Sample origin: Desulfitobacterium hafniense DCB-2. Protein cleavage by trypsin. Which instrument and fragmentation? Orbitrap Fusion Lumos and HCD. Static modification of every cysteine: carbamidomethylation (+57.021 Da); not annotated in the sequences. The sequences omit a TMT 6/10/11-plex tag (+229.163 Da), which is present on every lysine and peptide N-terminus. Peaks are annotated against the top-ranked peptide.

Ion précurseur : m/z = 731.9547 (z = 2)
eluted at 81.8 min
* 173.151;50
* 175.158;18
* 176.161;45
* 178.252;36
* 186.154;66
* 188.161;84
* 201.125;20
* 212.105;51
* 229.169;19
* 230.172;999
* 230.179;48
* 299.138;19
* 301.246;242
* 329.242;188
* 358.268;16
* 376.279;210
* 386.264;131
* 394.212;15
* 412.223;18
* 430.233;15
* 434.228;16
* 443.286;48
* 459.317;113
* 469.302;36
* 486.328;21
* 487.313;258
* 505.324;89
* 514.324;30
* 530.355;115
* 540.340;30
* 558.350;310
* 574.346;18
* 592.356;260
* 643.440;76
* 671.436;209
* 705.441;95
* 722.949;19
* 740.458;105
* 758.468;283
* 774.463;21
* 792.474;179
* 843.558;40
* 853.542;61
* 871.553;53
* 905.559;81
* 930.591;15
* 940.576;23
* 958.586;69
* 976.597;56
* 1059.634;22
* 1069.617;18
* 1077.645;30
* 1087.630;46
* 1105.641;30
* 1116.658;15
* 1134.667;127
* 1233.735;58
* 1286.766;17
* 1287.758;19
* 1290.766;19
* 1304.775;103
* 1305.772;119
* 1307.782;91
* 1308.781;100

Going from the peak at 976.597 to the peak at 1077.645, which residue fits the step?
The gap equals 101.048 and corresponds to threonine (T), which has a residue mass of 101.048.

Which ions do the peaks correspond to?
m/z 376.279: y1 +K
m/z 505.324: y2 +E
m/z 592.356: y3 +S
m/z 705.441: y4 +I
m/z 792.474: y5 +S
m/z 905.559: y6 +L
m/z 976.597: y7 +A
m/z 1077.645: y8 +T
m/z 1134.667: y9 +G
m/z 329.242: b1 +V
m/z 386.264: b2 +G
m/z 487.313: b3 +T
m/z 558.350: b4 +A
m/z 671.436: b5 +L
m/z 758.468: b6 +S
m/z 871.553: b7 +I
m/z 958.586: b8 +S
m/z 1087.630: b9 +E
m/z 574.346: y3-18
m/z 774.463: y5-18
m/z 1059.634: y8-18
m/z 1116.658: y9-18
m/z 469.302: b3-18
m/z 540.340: b4-18
m/z 740.458: b6-18
m/z 853.542: b7-18
m/z 940.576: b8-18
m/z 1069.617: b9-18
m/z 301.246: a1
m/z 358.268: a2
m/z 459.317: a3
m/z 530.355: a4
m/z 643.440: a5
m/z 843.558: a7
m/z 930.591: a8
m/z 722.949: precursor-18^2
m/z 201.125: LS internal
m/z 230.172: cleaved tag

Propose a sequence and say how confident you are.
VGTALSISEK
Match confidence: firm, 99%

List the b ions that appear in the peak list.
b1, b2, b3, b4, b5, b6, b7, b8 and b9.

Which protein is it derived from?
N-acetylmuramoyl-L-alanine amidase (Dhaf_2674, B8FW88), residues 40 to 49.

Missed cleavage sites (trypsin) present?
There are none.